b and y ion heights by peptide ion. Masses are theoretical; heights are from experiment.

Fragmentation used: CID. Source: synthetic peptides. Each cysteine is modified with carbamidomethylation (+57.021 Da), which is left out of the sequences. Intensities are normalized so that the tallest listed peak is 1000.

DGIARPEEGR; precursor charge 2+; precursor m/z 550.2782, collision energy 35
232.1404,120 [y2]
361.1830,50 [y3]
492.7647,1000 [y9^2+]
513.2780,30 [b5]
587.2784,70 [y5]
739.3734,50 [b7]
868.4159,150 [b8]
925.4374,10 [b9]

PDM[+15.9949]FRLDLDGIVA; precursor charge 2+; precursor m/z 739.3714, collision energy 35
359.2289,20 [y4]
360.1224,50 [b3]
502.7471,20 [b8^2+]
560.2606,170 [b9^2+]
587.3399,40 [y6]
588.7713,230 [b10^2+]
633.3315,30 [y11^2+]
645.3134,1000 [b11^2+]
663.2919,110 [b5]
690.8450,20 [y12^2+]
694.8476,900 [b12^2+]
702.3668,30 [y7]
776.3760,50 [b6]
891.4029,90 [b7]
1004.4870,80 [b8]
1118.6205,50 [y10]
1119.5139,120 [b9]
1176.5354,70 [b10]
1289.6195,230 [b11]

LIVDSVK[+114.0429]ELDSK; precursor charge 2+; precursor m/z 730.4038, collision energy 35
227.1754,90 [b2]
234.1448,160 [y2]
326.2438,70 [b3]
349.1718,190 [y3]
417.2218,50 [y6^2+]
435.2582,20 [b7^2+]
441.2708,90 [b4]
462.2558,130 [y4]
466.7560,60 [y7^2+]
499.7795,20 [b8^2+]
510.2720,110 [y8^2+]
528.3028,80 [b5]
556.3215,70 [b9^2+]
567.7855,110 [y9^2+]
591.2985,310 [y5]
613.8350,140 [b10^2+]
617.3197,1000 [y10^2+]
627.3712,90 [b6]
657.3510,80 [b11^2+]
673.8618,900 [y11^2+]
833.4363,480 [y6]
869.5091,150 [b7]
932.5048,140 [y7]
998.5517,100 [b8]
1019.5367,280 [y8]
1111.6357,230 [b9]
1134.5637,410 [y9]
1226.6627,300 [b10]
1233.6321,350 [y10]
1313.6947,60 [b11]
1346.7162,10 [y11]

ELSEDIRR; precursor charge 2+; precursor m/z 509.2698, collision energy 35
175.1190,192 [y1]
243.1339,38 [b2]
280.1692,154 [y4^2+]
388.2065,192 [y6^2+]
444.3041,1000 [y3]
559.3311,77 [y4]
574.2355,77 [b5]
775.4057,77 [y6]
843.4207,231 [b7]